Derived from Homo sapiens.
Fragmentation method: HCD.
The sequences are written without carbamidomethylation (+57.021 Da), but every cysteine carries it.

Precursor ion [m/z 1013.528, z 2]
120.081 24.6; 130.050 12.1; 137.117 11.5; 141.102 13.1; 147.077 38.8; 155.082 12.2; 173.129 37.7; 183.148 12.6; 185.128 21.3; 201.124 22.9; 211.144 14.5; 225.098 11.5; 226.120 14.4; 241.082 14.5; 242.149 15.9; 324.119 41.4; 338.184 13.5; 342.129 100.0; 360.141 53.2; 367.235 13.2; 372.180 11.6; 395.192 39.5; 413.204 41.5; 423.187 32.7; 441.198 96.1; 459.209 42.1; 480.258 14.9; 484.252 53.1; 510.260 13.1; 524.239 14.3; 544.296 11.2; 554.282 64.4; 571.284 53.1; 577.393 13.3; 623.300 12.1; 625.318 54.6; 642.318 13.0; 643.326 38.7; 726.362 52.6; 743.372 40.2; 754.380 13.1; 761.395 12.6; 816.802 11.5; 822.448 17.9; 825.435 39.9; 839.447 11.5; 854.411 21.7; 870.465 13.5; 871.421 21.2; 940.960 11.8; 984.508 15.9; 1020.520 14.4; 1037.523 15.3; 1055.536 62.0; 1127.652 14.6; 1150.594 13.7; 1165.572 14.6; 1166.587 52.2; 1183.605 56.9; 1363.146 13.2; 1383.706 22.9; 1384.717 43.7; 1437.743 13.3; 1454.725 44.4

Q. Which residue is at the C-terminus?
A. Residue: glutamine (Q).

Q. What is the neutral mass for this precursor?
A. In daltons, 2025.041, from (m/z − 1.00728) × 2.

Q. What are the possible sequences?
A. EETVLATVQALQTASHLSQ
ID confidence: 99%

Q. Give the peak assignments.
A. b3-H2O 342.13; b4-H2O 441.20; b5-H2O 554.28; y10 1055.54; y11 1183.61; b6-H2O 625.32; b3 360.14; y4 484.25; y5 571.28; b7-H2O 726.36; y11-NH3 1166.59; b13 1384.72; b4 459.21; y7 743.37; b8-H2O 825.44; y1 147.08; b6 643.33; int. TV-CO 173.13; int. TV 201.12; y13 1383.71; y8-NH3 854.41; int. LA 185.13; y8 871.42; int. LQ 242.15; y9 984.51; y10-H2O 1037.52; b2-H2O 241.08; int. SHL 338.18; b14-H2O 1437.74; y6 642.32; y1-NH3 130.05; int. SH 225.10